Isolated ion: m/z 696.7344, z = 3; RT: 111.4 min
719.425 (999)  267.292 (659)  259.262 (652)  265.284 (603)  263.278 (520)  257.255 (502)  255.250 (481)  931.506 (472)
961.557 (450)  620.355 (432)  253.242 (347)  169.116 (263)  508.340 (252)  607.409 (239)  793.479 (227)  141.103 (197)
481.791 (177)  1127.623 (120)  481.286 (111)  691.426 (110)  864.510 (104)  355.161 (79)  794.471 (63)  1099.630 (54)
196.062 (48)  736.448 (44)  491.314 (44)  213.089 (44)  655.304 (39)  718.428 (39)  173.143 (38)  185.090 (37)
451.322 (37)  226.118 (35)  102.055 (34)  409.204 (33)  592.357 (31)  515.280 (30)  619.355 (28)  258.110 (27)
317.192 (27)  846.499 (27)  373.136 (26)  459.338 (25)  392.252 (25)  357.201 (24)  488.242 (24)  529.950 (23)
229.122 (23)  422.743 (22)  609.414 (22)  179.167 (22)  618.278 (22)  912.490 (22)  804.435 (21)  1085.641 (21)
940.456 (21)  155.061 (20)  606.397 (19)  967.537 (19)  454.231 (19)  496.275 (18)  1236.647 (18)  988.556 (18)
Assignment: (+304.21)-SVEVPDPVPAGEVGK(+304.21) (secure)
PTMs: a TMTpro tag on the N-terminus and a TMTpro tag on K15 | Monoisotopic mass: 2087.1760 Da | Matched intensity: 43% | Backbone bonds with an ion: 12 of 14 | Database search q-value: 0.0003 | Protein: Protein-glutamine gamma-glutamyltransferase 2 (Tgm2, G3GXZ0) | Location: 634-648 | Species: Cricetulus griseus | Order not shown by the fragments: P5-D6, P7-V8
Fragment assignments: 451.322 y1, 508.340 y2, 607.409 y3, 736.448 y4, 793.479 y5, 864.510 y6, 961.557 y7, 481.286 y7++, 392.252 b1, 491.314 b2, 620.355 b3, 719.425 b4, 931.506 b6, 1127.623 b8, 846.499 y6-H2O, 592.357 a3, 691.426 a4, 1099.630 a8, 226.118 PAG internal, 258.110 AGE internal, 355.161 PAGE internal, 454.231 PAGEV internal, 102.055 immonium E

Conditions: The specimen is from Cricetulus griseus. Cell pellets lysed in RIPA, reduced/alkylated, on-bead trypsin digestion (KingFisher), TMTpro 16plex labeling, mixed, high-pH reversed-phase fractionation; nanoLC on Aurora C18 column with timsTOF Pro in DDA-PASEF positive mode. Sample details: run type: fraction series; strain: CHO-K1 GS; material: cells; extract: tryptic peptides, high pH reversed-phase fraction; fraction: fraction 2. Proteins were digested with trypsin. The mass spectrometer used for acquisition was timsTOF Pro.